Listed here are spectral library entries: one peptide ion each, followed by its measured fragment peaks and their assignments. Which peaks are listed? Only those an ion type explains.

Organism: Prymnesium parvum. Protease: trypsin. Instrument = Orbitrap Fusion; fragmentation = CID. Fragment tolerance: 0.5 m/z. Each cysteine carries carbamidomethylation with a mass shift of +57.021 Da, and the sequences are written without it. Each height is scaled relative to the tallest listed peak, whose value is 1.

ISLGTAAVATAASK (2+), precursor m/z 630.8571
(296.2 0.078) (b3-H2O)
(305.3 0.049) (y3)
(343.2 0.062) (a4)
(353.2 0.068) (b4-H2O)
(359.2 0.086) (y4-NH3)
(371.2 0.073) (b4)
(376.2 0.054) (y4)
(454.3 0.060) (b5-H2O)
(477.3 0.090) (y5)
(525.3 0.208) (b6-H2O)
(530.4 0.052) (y6-H2O)
(530.8 0.082) (y12^2)
(543.4 0.105) (b6)
(548.4 0.155) (y6)
(621.9 1.000) (prec-H2O^2)
(647.4 0.142) (y7)
(648.5 0.048) (y7 M+1)
(718.4 0.217) (y8)
(784.4 0.083) (b9)
(789.5 0.152) (y9)
(947.6 0.142) (y11)
(1060.6 0.102) (y12)
Chance of being right: 0.99

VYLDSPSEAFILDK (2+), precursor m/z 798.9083
(235.2 0.179) (a2)
(262.2 0.073) (y2)
(263.1 0.263) (b2)
(375.2 0.197) (y3)
(376.2 0.130) (b3)
(488.3 0.194) (y4)
(491.2 0.185) (b4)
(544.8 0.061) (y10-H2O^2)
(560.3 0.098) (b5-H2O)
(578.3 0.241) (b5)
(635.4 0.157) (y5)
(657.3 0.060) (b6-H2O)
(658.9 0.084) (y12-H2O^2)
(667.9 0.235) (y12^2)
(706.4 0.145) (y6)
(749.4 0.121) (y13^2)
(789.9 0.501) (prec-H2O^2)
(863.4 0.122) (a8)
(891.5 0.059) (b8)
(922.5 0.088) (y8)
(1019.6 1.000) (y9)
(1020.6 0.436) (y9 M+1)
(1106.6 0.516) (y10)
(1107.6 0.153) (y10 M+1)
(1109.5 0.075) (b10)
(1203.6 0.061) (y11-H2O)
(1221.7 0.674) (y11)
(1334.7 0.564) (y12)
Chance of being right: 0.99

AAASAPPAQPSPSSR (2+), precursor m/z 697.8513
(283.1 0.147) (b4-H2O)
(344.3 0.053) (a5)
(354.2 0.260) (b5-H2O)
(372.2 0.296) (b5)
(373.2 0.053) (b5 M+1)
(446.2 0.075) (y4)
(512.3 0.921) (y10^2)
(547.8 0.064) (y11^2)
(591.2 0.065) (y12^2)
(627.3 0.086) (y13^2)
(630.3 0.524) (y6)
(631.3 0.131) (y6 M+1)
(688.8 0.134) (prec-H2O^2)
(765.3 0.221) (b9)
(766.3 0.139) (b9 M+1)
(926.6 0.077) (y9)
(949.4 0.065) (b11)
(1023.6 1.000) (y10)
(1181.5 0.054) (y12)
Chance of being right: 0.99

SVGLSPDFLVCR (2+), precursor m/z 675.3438
(244.1 0.156) (b3)
(329.3 0.190) (a4)
(335.2 0.127) (y2)
(339.3 0.029) (b4-H2O)
(357.2 0.192) (b4)
(358.1 0.040) (b4 M+1)
(426.3 0.192) (b5-H2O)
(434.3 0.083) (y3)
(435.2 0.026) (y3 M+1)
(444.2 0.258) (b5)
(445.2 0.062) (b5 M+1)
(453.8 0.060) (y7^2)
(547.3 0.054) (y4)
(548.4 0.025) (y4 M+1)
(553.9 0.029) (y9^2)
(582.3 0.303) (y10^2)
(656.3 0.026) (b7)
(666.3 0.305) (prec-H2O^2)
(694.5 0.059) (y5)
(785.4 0.027) (b8-H2O)
(803.5 0.045) (b8)
(906.5 1.000) (y7)
(907.4 0.396) (y7 M+1)
(993.5 0.838) (y8)
(994.5 0.339) (y8 M+1)
(1015.7 0.029) (b10)
(1106.5 0.034) (y9)
(1163.6 0.206) (y10)
(1164.6 0.098) (y10 M+1)
Chance of being right: 0.99

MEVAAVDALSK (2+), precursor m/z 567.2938
(233.1 0.258) (a2)
(234.2 0.130) (y2)
(243.0 0.038) (b2-H2O)
(261.1 0.858) (b2)
(360.2 0.466) (b3)
(361.0 0.074) (b3 M+1)
(403.2 0.117) (a4)
(418.3 0.077) (y4)
(431.2 0.323) (b4)
(432.3 0.122) (b4 M+1)
(474.3 0.038) (a5)
(502.2 0.323) (b5)
(533.3 0.248) (y5)
(534.3 0.115) (y5 M+1)
(558.2 0.197) (prec-H2O^2)
(601.2 0.152) (b6)
(632.4 0.412) (y6)
(633.4 0.090) (y6 M+1)
(703.5 0.491) (y7)
(704.4 0.184) (y7 M+1)
(716.3 0.040) (b7)
(774.4 0.820) (y8)
(775.4 0.300) (y8 M+1)
(873.5 1.000) (y9)
(874.5 0.421) (y9 M+1)
(900.4 0.089) (b9)
(1002.6 0.082) (y10)
Chance of being right: 0.99